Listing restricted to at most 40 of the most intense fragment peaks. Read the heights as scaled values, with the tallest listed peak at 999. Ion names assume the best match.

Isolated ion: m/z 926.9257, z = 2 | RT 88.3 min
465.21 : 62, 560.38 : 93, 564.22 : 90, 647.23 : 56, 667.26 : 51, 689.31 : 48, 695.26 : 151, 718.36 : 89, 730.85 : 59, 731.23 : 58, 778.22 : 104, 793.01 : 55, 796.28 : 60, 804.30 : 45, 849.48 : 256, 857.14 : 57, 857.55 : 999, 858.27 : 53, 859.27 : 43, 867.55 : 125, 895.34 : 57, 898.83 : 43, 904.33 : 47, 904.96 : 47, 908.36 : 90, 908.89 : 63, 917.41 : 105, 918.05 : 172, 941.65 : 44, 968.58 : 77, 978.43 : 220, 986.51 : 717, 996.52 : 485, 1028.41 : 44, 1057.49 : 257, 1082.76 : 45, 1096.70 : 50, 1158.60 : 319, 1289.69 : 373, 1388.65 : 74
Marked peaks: y5 = 560.38, y6 = 689.31, y8 = 857.55, y9 = 986.51, y10 = 1057.49, y11 = 1158.60, y12 = 1289.69, y13 = 1388.65, b3 = 465.21, b4 = 564.22, b5 = 695.26, b6 = 796.28, b7 = 867.55, b8 = 996.52, b6-18 = 778.22, b7-18 = 849.48, b8-18 = 978.43, a5 = 667.26, precursor-18^2+ = 918.05
Sequences that fit:
  YDWVMTAEPAESAVQR | 0.99
PTMs: none | Chemical formula: C81H121N21O27S | Calculated monoisotopic mass: 1851.8461 Da | Share of listed intensity explained: 79% | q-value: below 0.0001 | Source protein: Uncharacterized protein (AB1Y20_002560, A0AB34JB72) | Organism: Prymnesium parvum | Neutral mass: 1851.837 Da | Residues the ladder does not order: Y1-W3, P9-A10, S12-R16

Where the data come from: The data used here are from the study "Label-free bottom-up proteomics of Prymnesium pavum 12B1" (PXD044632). The analysed material came from Prymnesium parvum. Digestion protease: trypsin. Setup: Orbitrap Fusion, CID. Fragment tolerance: 0.5 m/z.